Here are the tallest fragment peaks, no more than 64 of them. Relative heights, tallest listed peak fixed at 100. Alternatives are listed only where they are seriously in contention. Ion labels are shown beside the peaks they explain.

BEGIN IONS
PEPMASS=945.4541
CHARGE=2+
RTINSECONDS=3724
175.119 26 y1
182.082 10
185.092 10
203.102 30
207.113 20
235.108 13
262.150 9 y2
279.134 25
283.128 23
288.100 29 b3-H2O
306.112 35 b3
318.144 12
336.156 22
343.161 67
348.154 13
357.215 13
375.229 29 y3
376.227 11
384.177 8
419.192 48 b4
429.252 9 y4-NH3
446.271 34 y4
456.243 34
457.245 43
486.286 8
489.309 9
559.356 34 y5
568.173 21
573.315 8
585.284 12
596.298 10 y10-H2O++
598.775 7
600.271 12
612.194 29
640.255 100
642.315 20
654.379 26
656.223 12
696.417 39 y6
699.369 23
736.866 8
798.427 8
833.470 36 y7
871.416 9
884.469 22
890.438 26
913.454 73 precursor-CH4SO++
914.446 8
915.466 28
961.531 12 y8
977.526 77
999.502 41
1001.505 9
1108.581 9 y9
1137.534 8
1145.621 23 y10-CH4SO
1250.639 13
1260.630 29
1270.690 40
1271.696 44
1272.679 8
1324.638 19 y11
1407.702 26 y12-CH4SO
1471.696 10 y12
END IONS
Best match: SSMLFDTM[Oxidation]QHHLALSR (99%)
Mods: oxidation on M8
Calculated monoisotopic mass: 1888.8924 Da
Precursor mass error: +0.7 ppm
Bond coverage: 12 of 15
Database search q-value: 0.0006
From protein: Microtubule-associated protein 1B (Map1b, P15205)
Position in protein: 1827-1842
Taxon: Rattus norvegicus
Neutral mass: 1888.894 Da
Residues whose order the peaks leave open: S1-M3, D6-T7

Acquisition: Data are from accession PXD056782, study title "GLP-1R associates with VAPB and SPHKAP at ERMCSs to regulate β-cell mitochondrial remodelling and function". Taxon: Rattus norvegicus. Recorded for this sample: material: beta cell line (insulinoma cells); extract: anti-FLAG co-immunoprecipitate, on-bead tryptic digest. The peptides come from proteins digested with trypsin. Spectra from Q Exactive, fragmentation method HCD.